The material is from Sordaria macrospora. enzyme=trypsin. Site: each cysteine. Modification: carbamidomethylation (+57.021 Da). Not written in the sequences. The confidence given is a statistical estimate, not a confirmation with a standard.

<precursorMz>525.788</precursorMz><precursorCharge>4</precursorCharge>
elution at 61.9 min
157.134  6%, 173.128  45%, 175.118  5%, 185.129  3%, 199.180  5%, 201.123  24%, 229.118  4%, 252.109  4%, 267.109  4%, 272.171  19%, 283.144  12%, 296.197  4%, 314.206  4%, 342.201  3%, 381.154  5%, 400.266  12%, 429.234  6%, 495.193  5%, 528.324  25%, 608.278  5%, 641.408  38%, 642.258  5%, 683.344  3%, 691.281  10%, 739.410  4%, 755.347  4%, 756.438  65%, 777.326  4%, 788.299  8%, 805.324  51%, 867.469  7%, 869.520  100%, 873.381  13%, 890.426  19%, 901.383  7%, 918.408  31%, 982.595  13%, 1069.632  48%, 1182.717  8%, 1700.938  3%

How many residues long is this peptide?
It has 17 residues.

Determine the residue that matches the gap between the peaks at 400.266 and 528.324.
Spacing 128.058 -> glutamine (Q), residue mass 128.059.

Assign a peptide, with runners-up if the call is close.
1. YFNHENIISILDIQKPR, probability 0.99

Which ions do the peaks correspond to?
y1 at 175.118, y2 at 272.171, y3 at 400.266, y4 at 528.324, y5 at 641.408, y6 at 756.438, y7 at 869.520, y8 at 982.595, y9 at 1069.632, y10 at 1182.717, b5 at 691.281, b6 at 805.324, b7 at 918.408, y6-NH3 at 739.410, b6-NH3 at 788.299, b7-NH3 at 901.383, a2 at 283.144, a6 at 777.326, IS-CO internal at 173.128, IS internal at 201.123, LD internal at 229.118, NH internal at 252.109, HE internal at 267.109, IIS-H2O internal at 296.197, IIS internal at 314.206, ILD internal at 342.201, NHE internal at 381.154, SILD internal at 429.234, NHEN internal at 495.193

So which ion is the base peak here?
m/z 869.520 is identified as y7, representing the last 7 residues (LDIQKPR), charge 1+.